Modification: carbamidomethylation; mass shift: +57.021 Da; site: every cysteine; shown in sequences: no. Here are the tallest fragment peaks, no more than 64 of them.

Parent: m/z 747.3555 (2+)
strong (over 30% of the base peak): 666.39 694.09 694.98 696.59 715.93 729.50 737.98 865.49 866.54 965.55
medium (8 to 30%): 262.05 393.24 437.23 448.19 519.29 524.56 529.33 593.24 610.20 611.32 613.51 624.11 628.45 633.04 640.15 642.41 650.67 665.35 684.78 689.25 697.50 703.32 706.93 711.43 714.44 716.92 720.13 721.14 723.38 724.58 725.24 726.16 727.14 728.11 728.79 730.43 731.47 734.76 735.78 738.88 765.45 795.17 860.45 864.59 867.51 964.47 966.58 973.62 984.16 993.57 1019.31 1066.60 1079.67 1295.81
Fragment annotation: y(4) at 448.19, y(5) at 519.29, b(5) at 529.33, b(6) at 628.45, y(6) at 666.39, b(7)-H2O at 711.43, b(7) at 729.50, b(7) 13C at 730.43, precursor-H2O^2+ at 737.98, y(7) at 765.45, y(8) at 866.54, y(8) 13C at 867.51, y(9) at 965.55, y(9) 13C at 966.58, y(10) at 1066.60, y(12) at 1295.81
Best match: TPDNTVTVFAGQ(+0.98)DK - 85%
Formula: C64H100N16O25; Monoisotopic mass: 1492.7046 Da; Precursor mass error: -5.4 ppm; Share of listed intensity explained: 35%; Bonds covered: 8 of 13; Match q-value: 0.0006; Protein match: Bacilliredoxin BrxA (brxA, P54170); Observed mass: 1492.696 Da; Order taken from the database: T1-P2, D3-N4, G11-K14

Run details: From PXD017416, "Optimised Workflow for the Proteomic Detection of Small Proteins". Sample origin: Bacillus subtilis subsp. subtilis str. 168. Proteins were proteolysed with trypsin. The peptide ions were fragmented by CID. Fragment tolerance: 0.5 m/z.